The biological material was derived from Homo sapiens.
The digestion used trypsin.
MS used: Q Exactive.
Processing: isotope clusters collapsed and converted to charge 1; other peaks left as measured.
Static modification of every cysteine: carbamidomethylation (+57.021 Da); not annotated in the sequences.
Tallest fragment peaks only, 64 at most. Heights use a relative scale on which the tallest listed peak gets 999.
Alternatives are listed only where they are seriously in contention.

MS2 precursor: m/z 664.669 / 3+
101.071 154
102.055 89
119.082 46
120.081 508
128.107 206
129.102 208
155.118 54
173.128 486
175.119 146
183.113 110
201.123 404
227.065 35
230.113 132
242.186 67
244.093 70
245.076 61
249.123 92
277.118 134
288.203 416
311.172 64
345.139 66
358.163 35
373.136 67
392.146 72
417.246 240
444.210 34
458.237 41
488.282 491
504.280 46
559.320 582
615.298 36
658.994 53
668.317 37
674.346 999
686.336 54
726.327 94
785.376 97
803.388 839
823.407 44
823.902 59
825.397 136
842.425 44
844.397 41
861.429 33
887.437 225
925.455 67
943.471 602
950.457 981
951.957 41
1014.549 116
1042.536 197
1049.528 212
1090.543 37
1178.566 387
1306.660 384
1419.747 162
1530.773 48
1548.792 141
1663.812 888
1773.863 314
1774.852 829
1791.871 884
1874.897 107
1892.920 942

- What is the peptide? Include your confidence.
  VTQDELKEVFEDAAEIR
How sure: very strong

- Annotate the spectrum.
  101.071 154 imm. Q
102.055 89 imm. E
119.082 46 ?
120.081 508 imm. F
128.107 206 ?
129.102 208 ?
155.118 54 ?
173.128 486 a2
175.119 146 y1
183.113 110 b2-H2O
201.123 404 b2
227.065 35 int DE-H2O
230.113 132 int TQ
242.186 67 int LK
244.093 70 int QD
245.076 61 int DE
249.123 92 int FE-CO
277.118 134 int FE
288.203 416 y2
311.172 64 b3-H2O
345.139 66 int TQD
358.163 35 int DEL
373.136 67 int QDE
392.146 72 int FED
417.246 240 y3
444.210 34 b4
458.237 41 ?
488.282 491 y4
504.280 46 int KEVF
559.320 582 y5
615.298 36 ?
658.994 53 prec-NH3³⁺
668.317 37 b6-H2O
674.346 999 y6
686.336 54 b6
726.327 94 ?
785.376 97 y7-H2O
803.388 839 y7
823.407 44 y14-H2O²⁺
823.902 59 y14-NH3²⁺
825.397 136 ?
842.425 44 ?
844.397 41 ?
861.429 33 ?
887.437 225 y15-H2O²⁺
925.455 67 b8-H2O
943.471 602 b8
950.457 981 y8
951.957 41 ?
1014.549 116 a9
1042.536 197 b9
1049.528 212 y9
1090.543 37 ?
1178.566 387 y10
1306.660 384 y11
1419.747 162 y12
1530.773 48 y13-H2O
1548.792 141 y13
1663.812 888 y14
1773.863 314 y15-H2O
1774.852 829 y15-NH3
1791.871 884 y15
1874.897 107 y16-H2O
1892.920 942 y16